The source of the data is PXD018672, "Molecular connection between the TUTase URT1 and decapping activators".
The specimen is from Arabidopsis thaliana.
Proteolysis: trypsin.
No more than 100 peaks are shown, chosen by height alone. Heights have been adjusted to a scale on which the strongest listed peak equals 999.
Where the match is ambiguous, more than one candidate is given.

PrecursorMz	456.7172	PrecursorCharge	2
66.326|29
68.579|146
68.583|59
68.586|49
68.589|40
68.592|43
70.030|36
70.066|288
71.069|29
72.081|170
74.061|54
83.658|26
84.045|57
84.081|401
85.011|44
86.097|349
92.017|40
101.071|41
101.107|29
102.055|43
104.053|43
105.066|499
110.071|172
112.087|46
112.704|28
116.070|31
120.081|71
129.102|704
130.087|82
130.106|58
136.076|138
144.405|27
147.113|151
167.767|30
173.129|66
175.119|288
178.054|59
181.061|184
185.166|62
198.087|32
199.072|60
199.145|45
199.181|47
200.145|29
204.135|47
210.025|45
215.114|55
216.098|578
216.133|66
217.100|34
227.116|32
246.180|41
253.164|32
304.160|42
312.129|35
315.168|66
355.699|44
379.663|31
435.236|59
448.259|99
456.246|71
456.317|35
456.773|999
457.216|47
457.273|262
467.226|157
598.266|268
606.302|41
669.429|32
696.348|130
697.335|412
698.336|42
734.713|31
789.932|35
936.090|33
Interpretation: SQVMYER
Chance of being right: 0.99
PTMs: none
Formula: C38H61N11O13S
Cleavages seen: 5 of 6
Neutral mass: 911.420 Da
Order not shown by the fragments: S1-Q2
Peak assignments:
175.12  y1
304.16  y2
467.23  y3
598.27  y4
697.34  y5
216.10  b2
315.17  b3
198.09  b2-18
199.07  b2-17
72.08  Imm-V
84.05  Imm-E-18
101.07  Imm-Q
102.06  Imm-E
104.05  Imm-M
112.09  Imm-R-17
136.08  Imm-Y
217.10  b2+i
698.34  y5+i